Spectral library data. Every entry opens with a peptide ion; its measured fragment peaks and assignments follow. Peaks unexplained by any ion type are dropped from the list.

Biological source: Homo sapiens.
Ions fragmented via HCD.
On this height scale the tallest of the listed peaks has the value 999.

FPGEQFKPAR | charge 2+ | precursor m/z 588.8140
* [515.278, 999] <y9^2>
* [932.495, 373] <y8>
* [343.209, 258] <y3>
* [618.374, 196] <y5>
* [746.433, 176] <y6>
* [120.081, 151] <immonium F>
* [217.134, 131] <a2>
* [175.119, 121] <y1>
* [471.304, 117] <y4>
* [466.752, 95] <y8^2>
* [579.807, 94] <precursor-H2O^2>
* [431.193, 71] <b4>
* [506.768, 69] <y9-NH3^2>
* [284.123, 69] <int(PGE)>
* [245.129, 65] <b2>
* [1029.542, 61] <y9>
* [412.182, 56] <int(PGEQ)>
* [559.250, 46] <b5>
* [834.415, 46] <b7>
* [875.480, 39] <y7>
* [302.150, 36] <b3>
* [155.082, 35] <int(PG)>
* [687.344, 35] <int(PGEQFK)>
* [506.270, 31] <y9-H2O^2>
* [429.236, 31] <y7-H2O^2>
* [403.198, 28] <a4>
* [438.241, 26] <y7^2>
* [315.131, 15] <int(GEQ)>
* [915.471, 14] <y8-NH3>
* [729.405, 14] <y6-NH3>
* [531.259, 14] <a5>
* [326.180, 11] <y3-NH3>
Chance of being right: 0.99